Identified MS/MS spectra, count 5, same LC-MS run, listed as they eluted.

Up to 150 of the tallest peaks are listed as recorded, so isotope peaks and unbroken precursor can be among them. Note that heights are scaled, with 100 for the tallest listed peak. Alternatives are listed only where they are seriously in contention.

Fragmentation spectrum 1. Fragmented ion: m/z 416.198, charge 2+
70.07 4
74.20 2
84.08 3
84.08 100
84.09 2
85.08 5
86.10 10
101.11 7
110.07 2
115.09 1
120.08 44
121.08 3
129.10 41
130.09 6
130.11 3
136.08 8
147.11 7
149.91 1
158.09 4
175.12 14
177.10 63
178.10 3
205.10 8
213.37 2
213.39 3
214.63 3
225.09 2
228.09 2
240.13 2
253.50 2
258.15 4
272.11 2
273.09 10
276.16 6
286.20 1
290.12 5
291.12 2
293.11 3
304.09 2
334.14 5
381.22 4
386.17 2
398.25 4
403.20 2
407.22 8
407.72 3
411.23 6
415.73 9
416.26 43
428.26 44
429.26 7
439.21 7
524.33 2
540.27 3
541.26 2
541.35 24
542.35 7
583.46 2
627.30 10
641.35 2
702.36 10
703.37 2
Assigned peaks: 147.11 -> y1 +K | 276.16 -> y2 +E | 439.21 -> y3 +Y | 540.27 -> y4 +T | 627.30 -> y5 +S | 205.10 -> b2 +GF | 129.10 -> y1-H2O | 130.09 -> y1-NH3 | 258.15 -> y2-H2O | 177.10 -> a2 | 84.08 -> Imm-K-NH3 | 101.11 -> Imm-K | 120.08 -> Imm-F | 136.08 -> Imm-Y | 85.08 -> Imm-K-NH3 isotope | 121.08 -> Imm-F isotope | 130.11 -> y1-H2O isotope | 178.10 -> a2 isotope
First choice: GFSTYEK, probability 98%
Mods: none
Molecular formula: C38H54N8O13
Measured neutral mass: 830.381 Da

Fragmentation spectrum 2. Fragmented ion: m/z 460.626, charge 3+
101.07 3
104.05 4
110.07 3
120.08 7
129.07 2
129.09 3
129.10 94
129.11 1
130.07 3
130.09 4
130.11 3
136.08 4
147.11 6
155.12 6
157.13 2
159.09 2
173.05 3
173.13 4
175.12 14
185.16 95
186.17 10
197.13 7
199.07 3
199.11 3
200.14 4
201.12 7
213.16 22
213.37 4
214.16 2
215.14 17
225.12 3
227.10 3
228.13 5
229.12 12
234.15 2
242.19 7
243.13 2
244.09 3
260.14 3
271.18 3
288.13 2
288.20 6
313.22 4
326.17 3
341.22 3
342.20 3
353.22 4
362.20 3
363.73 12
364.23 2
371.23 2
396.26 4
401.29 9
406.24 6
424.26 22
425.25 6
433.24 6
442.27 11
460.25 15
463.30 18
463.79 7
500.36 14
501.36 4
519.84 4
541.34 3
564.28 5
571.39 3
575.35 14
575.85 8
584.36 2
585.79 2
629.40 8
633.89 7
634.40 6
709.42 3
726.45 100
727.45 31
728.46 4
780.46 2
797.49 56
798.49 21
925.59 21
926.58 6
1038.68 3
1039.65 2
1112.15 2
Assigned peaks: 175.12 -> y1 +R | 288.20 -> y2 +L | 401.29 -> y3 +I | 500.36 -> y4 +V | 629.40 -> y5 +E | 726.45 -> y6 +P | 363.73 -> y6 2+ | 797.49 -> y7 +A | 925.59 -> y8 +K | 463.30 -> y8 2+ | 519.84 -> y9 2+ +I | 584.36 -> y10 2+ +E | 633.89 -> y11 2+ +V | 213.16 -> b2 +LV | 271.18 -> y2-NH3 | 709.42 -> y6-NH3 | 780.46 -> y7-NH3 | 575.35 -> y10-H2O 2+ | 185.16 -> a2 | 199.11 -> int PE-CO | 200.14 -> int KA | 201.12 -> int VE-CO | 215.14 -> int EI-CO | 225.12 -> int EI-H2O | 227.10 -> int PE | 229.12 -> int VE | 242.19 -> int IK | 243.13 -> int EI | 313.22 -> int IKA | 326.17 -> int PEV | 353.22 -> int EIK-H2O | 371.23 -> int EIK | 442.27 -> int EIKA | 129.11 -> Imm-R | 186.17 -> a2 isotope | 214.16 -> b2 isotope | 364.23 -> y6 2+ isotope | 463.79 -> y8 2+ isotope | 501.36 -> y4 isotope | 634.40 -> y11 2+ isotope | 727.45 -> y6 isotope | 728.46 -> y6 2nd isotope | 798.49 -> y7 isotope
First choice: LVEIKAPEVILR, probability 99%
Mods: none
Molecular formula: C64H114N16O17
Measured neutral mass: 1378.856 Da

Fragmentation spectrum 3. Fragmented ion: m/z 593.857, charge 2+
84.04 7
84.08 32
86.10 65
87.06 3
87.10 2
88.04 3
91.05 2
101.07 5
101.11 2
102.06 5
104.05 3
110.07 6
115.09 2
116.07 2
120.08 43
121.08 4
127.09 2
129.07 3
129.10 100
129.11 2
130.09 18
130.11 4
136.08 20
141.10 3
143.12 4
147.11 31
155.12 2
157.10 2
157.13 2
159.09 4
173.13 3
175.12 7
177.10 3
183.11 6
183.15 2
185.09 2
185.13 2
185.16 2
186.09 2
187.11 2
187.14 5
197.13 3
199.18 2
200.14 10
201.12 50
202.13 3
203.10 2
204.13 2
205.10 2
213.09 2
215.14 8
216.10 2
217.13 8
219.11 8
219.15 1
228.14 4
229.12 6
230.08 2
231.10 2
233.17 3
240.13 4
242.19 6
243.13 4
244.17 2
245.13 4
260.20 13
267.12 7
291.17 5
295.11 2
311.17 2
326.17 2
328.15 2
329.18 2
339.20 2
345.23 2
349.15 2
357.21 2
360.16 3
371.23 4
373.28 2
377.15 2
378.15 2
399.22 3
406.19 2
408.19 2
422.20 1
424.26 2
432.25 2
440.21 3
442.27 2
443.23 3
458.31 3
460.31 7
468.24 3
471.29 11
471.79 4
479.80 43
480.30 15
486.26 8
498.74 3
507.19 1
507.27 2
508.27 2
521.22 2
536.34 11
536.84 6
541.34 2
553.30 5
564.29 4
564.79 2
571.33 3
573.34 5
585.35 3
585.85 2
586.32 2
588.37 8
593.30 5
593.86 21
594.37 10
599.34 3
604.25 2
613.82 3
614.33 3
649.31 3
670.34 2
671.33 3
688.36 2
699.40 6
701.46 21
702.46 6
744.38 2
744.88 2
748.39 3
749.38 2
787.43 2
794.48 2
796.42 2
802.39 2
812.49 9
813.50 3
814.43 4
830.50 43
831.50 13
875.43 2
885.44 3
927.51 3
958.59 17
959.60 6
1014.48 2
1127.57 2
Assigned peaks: 147.11 -> y1 +K | 260.20 -> y2 +I | 373.28 -> y3 +L | 460.31 -> y4 +S | 588.37 -> y5 +Q | 701.46 -> y6 +I | 830.50 -> y7 +E | 958.59 -> y8 +K | 479.80 -> y8 2+ | 536.34 -> y9 2+ +I | 229.12 -> b2 +DI | 357.21 -> b3 +K | 486.26 -> b4 +E | 599.34 -> b5 +I | 814.43 -> b7 +QS | 927.51 -> b8 +L | 129.10 -> y1-H2O | 130.09 -> y1-NH3 | 242.19 -> y2-H2O | 812.49 -> y7-H2O | 471.29 -> y8-NH3 2+ | 339.20 -> b3-H2O | 468.24 -> b4-H2O | 291.17 -> b5-H2O 2+ | 796.42 -> b7-H2O | 88.04 -> a1 | 201.12 -> a2 | 585.35 -> precursor-NH3 2+ | 593.86 -> precursor 2+ | 215.14 -> int EI-CO | 216.10 -> int QS | 243.13 -> int EI | 311.17 -> int IQS-H2O | 329.18 -> int IQS | 442.27 -> int IQSL | 84.04 -> Imm-E-H2O | 84.08 -> Imm-K-NH3 | 86.10 -> Imm-L/I | 101.07 -> Imm-Q | 101.11 -> Imm-K | 102.06 -> Imm-E | 87.10 -> Imm-L/I isotope | 130.11 -> y1-H2O isotope | 202.13 -> a2 isotope | 471.79 -> y8-NH3 2+ isotope | 480.30 -> y8 2+ isotope | 536.84 -> y9 2+ isotope | 585.85 -> precursor-NH3 2+ isotope | 702.46 -> y6 isotope | 813.50 -> y7-H2O isotope | 831.50 -> y7 isotope
First choice: DIKEIQSLIK, probability 99%
Mods: none
Molecular formula: C53H95N13O17
Measured neutral mass: 1185.699 Da
Apparently also in the isolation window: YMTEPFDGGFVIEHVKDDSGK (4+, m/z 593.53): 204.13 -> y2 | 295.11 -> b2 | 406.19 -> y4 | 521.22 -> y5 | 649.31 -> y6 | 748.39 -> y7 | 885.44 -> y8 | 1014.48 -> y9 | 1127.57 -> y10

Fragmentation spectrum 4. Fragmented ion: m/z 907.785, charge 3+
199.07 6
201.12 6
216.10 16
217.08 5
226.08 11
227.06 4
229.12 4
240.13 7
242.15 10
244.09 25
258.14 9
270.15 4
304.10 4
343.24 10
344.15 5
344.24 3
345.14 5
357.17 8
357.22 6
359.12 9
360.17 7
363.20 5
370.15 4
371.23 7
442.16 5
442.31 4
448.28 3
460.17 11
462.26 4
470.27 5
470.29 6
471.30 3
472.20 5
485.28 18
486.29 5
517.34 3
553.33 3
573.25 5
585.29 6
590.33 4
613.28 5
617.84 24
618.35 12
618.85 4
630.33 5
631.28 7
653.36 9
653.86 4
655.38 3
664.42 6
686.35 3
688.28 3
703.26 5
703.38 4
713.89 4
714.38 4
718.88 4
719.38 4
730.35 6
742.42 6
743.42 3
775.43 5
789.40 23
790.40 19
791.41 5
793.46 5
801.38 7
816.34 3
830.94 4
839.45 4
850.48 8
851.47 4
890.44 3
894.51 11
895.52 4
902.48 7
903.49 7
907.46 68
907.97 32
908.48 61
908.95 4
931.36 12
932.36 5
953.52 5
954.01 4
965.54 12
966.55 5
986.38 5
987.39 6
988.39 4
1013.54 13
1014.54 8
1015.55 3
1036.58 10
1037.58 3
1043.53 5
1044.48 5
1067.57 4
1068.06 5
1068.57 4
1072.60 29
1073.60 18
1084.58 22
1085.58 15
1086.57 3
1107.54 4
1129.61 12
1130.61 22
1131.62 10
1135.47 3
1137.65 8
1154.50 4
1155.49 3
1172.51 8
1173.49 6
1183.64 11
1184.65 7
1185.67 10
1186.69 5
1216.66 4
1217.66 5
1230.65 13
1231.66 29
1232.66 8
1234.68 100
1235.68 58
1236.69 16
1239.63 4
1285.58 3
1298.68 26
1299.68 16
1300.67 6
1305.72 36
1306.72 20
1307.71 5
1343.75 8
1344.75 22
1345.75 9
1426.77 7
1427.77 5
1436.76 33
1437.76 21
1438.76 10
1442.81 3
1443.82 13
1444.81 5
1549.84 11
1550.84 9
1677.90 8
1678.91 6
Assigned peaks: 517.34 -> y4 | 664.42 -> y5 +F | 793.46 -> y6 +E | 894.51 -> y7 +T | 965.54 -> y8 +A | 1036.58 -> y9 +A | 1234.68 -> y11 +PT | 617.84 -> y11 2+ | 1305.72 -> y12 +A | 653.36 -> y12 2+ | 1436.76 -> y13 +M | 718.88 -> y13 2+ | 1549.84 -> y14 +I | 775.43 -> y14 2+ | 1677.90 -> y15 +Q | 839.45 -> y15 2+ | 953.52 -> y17 2+ +DI | 1067.57 -> y19 2+ +DL | 1239.63 -> y22 2+ +DTQ | 244.09 -> b2 +NE | 359.12 -> b3 +D | 460.17 -> b4 +T | 816.34 -> b7 +QDL | 931.36 -> b8 +D | 1172.51 -> b10 +IQ | 1285.58 -> b11 +I | 1216.66 -> y11-H2O | 1217.66 -> y11-NH3 | 830.94 -> y15-NH3 2+ | 226.08 -> b2-H2O | 227.06 -> b2-NH3 | 442.16 -> b4-H2O | 1154.50 -> b10-H2O | 216.10 -> a2 | 199.07 -> int DT-H2O | 201.12 -> int DL-CO | 217.08 -> int DT | 229.12 -> int DL | 242.15 -> int IQ | 270.15 -> int APT | 343.24 -> int TLK | 344.15 -> int DLD | 345.14 -> int DTQ | 344.24 -> int TLK isotope | 618.35 -> y11 2+ isotope | 618.85 -> y11 2+ 2nd isotope | 653.86 -> y12 2+ isotope | 719.38 -> y13 2+ isotope | 895.52 -> y7 isotope | 932.36 -> b8 isotope | 966.55 -> y8 isotope | 1037.58 -> y9 isotope | 1068.06 -> y19 2+ isotope | 1068.57 -> y19 2+ 2nd isotope | 1155.49 -> b10-H2O isotope | 1235.68 -> y11 isotope | 1236.69 -> y11 2nd isotope | 1306.72 -> y12 isotope | 1437.76 -> y13 isotope | 1438.76 -> y13 2nd isotope | 1550.84 -> y14 isotope | 1678.91 -> y15 isotope
First choice: NEDTQDLDIQIMAPTAATEFTLKR, probability 99%
Mods: none
Molecular formula: C116H189N31O42S
Measured neutral mass: 2720.333 Da

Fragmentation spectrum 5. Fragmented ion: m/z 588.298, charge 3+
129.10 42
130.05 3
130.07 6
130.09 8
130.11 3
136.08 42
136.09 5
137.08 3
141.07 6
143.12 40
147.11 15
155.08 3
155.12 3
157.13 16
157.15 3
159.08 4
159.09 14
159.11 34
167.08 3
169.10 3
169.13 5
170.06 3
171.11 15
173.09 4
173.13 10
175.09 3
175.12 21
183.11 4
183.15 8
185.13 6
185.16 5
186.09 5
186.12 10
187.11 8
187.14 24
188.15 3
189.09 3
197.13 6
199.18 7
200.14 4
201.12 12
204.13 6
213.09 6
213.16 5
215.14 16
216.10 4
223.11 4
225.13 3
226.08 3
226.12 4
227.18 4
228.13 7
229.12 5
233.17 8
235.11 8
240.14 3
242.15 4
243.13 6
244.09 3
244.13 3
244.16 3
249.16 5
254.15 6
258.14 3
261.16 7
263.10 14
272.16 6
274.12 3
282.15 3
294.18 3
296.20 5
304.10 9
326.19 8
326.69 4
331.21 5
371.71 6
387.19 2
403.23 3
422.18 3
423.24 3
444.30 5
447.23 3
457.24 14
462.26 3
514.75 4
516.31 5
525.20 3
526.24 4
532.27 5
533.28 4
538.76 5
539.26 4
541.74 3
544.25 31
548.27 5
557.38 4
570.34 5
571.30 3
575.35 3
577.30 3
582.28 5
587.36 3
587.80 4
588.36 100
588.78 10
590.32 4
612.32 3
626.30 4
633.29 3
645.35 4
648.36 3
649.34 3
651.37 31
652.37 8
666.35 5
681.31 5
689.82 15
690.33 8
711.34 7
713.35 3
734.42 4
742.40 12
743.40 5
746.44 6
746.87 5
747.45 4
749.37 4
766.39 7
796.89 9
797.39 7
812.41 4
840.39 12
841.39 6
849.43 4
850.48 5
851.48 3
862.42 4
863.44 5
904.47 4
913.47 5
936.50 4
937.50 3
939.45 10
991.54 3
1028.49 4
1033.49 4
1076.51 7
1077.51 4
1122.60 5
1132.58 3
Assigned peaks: 175.12 -> y1 +R | 548.27 -> y5 | 711.34 -> y6 +Y | 840.39 -> y7 +E | 939.45 -> y8 +V | 1076.51 -> y9 +H | 538.76 -> y9 2+ | 582.28 -> y10 2+ +S | 689.82 -> y12 2+ +NT | 796.89 -> y14 2+ +TI | 171.11 -> b2 +GI | 272.16 -> b3 +T | 681.31 -> y12-NH3 2+ | 254.15 -> b3-H2O | 143.12 -> a2 | 244.16 -> a3 | 136.08 -> Imm-Y | 137.08 -> Imm-Y isotope | 690.33 -> y12 2+ isotope | 797.39 -> y14 2+ isotope | 841.39 -> y7 isotope | 1077.51 -> y9 isotope
First choice: GITINTSHVEYSTANR, probability 99%
Mods: none
Molecular formula: C74H119N23O27
Measured neutral mass: 1761.872 Da

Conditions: Source organism: Maribacter sp. MAR_2009_72. Sample details: strain: MAR_2009_72 (DSM 29384); material: cells; medium: HaHa_100V with 0.3 g/L casamino acids; treatment: galactose; dose: 2 g/L; time: harvest at OD600 0.25. Digestion enzyme: trypsin. The measurements used Q Exactive HF as the mass spectrometer and HCD for fragmentation.